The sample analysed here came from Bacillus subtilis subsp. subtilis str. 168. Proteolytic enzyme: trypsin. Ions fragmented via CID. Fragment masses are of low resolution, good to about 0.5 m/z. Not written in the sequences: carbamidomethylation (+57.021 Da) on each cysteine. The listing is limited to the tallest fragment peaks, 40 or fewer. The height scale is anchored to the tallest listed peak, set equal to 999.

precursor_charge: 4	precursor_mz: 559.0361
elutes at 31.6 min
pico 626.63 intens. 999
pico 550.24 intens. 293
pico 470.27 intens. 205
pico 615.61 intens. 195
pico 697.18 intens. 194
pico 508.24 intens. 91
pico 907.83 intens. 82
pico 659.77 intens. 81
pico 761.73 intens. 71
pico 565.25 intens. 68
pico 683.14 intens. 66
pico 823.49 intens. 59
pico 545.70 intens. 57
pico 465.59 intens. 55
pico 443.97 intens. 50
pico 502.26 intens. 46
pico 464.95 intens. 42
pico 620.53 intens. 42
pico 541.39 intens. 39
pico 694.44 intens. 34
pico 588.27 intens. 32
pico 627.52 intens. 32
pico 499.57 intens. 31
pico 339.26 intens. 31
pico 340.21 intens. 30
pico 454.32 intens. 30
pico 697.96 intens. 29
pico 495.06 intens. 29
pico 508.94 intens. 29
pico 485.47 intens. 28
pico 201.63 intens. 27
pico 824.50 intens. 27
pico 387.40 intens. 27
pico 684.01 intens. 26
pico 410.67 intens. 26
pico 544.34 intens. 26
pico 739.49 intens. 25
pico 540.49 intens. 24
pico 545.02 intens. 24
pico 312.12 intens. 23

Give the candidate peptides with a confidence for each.
QEVPEEEYTIELGKADVKR (confidence 0.99)

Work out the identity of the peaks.
mz,ion
454.32,b4
508.24,y9++ or y13+++
588.27,y5
615.61,y11++
626.63,y16+++
659.77,y17+++
697.18,y12++
907.83,b16-H2O++ or b16-NH3++